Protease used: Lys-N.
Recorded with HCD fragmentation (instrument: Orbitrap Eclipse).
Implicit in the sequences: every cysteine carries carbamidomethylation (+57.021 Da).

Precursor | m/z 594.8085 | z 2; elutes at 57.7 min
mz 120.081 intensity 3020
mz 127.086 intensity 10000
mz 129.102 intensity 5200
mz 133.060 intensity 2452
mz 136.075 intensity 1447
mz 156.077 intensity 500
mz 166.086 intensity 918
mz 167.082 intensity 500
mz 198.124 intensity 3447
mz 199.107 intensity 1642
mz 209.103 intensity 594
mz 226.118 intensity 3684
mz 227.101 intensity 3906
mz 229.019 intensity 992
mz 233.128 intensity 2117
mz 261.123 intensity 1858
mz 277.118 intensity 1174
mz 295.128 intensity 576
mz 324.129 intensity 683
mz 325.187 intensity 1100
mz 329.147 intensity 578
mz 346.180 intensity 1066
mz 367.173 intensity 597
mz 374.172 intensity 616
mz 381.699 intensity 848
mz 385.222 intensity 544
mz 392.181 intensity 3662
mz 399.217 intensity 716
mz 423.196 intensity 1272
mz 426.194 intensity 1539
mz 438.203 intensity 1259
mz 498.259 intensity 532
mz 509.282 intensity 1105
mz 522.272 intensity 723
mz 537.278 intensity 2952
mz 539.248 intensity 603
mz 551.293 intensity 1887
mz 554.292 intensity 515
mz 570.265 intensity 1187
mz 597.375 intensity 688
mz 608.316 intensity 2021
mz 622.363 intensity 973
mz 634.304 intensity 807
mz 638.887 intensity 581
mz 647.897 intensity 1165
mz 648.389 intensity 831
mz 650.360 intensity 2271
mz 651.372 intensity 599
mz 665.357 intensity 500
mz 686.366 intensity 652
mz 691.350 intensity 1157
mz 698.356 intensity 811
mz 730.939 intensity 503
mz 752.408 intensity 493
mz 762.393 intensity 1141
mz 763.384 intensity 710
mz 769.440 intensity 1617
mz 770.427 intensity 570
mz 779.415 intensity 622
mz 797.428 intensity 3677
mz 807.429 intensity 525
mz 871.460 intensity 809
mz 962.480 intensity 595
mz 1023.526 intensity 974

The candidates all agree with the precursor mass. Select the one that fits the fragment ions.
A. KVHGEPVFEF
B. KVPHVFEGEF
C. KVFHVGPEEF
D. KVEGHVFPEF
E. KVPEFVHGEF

Chosen: D (KVEGHVFPEF). Per candidate, the matched b and y ions number 4 for A, 3 for B, 3 for C, 9 for D and 3 for E.

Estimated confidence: firm
Peak identities:
  120.081 immonium F
  166.086 y1
  277.118 y2-H2O
  295.128 y2
  324.129 int(EGH)
  374.172 y3-H2O
  392.181 y3
  399.217 b7++
  423.196 int(VEGH)
  539.248 y4
  551.293 b5
  622.363 a6
  650.360 b6
  779.415 b7-H2O
  797.428 b7
  1023.526 b9